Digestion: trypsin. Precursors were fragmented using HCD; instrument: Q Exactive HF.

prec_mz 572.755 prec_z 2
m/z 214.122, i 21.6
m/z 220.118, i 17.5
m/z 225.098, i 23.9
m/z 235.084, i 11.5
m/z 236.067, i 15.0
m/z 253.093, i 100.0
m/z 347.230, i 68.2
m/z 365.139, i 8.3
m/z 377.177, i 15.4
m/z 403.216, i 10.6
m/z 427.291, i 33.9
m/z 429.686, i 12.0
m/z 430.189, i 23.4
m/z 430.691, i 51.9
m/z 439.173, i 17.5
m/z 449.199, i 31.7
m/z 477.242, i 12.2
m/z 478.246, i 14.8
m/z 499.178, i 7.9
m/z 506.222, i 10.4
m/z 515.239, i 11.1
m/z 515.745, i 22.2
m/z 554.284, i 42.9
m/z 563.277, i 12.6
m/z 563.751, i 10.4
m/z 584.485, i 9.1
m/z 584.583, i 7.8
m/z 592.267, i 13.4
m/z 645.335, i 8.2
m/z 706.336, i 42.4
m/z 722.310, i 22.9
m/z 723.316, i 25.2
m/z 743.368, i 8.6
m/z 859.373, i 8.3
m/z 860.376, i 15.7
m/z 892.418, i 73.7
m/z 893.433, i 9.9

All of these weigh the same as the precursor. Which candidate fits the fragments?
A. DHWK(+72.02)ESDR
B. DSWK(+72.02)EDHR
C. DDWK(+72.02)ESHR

Candidate A: DHWK(+72.02)ESDR. Counting the matched b and y ions gives 7 for A, 1 for B and 1 for C.

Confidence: strong, 90%
Interpreted peaks: 377.177 is y3 | 506.222 is y4 | 706.336 is y5 | 892.418 is y6 | 515.239 is y7^2+ | 253.093 is b2 | 439.173 is b3 | 235.084 is b2-H2O | 225.098 is a2 | 563.751 is prec-H2O^2+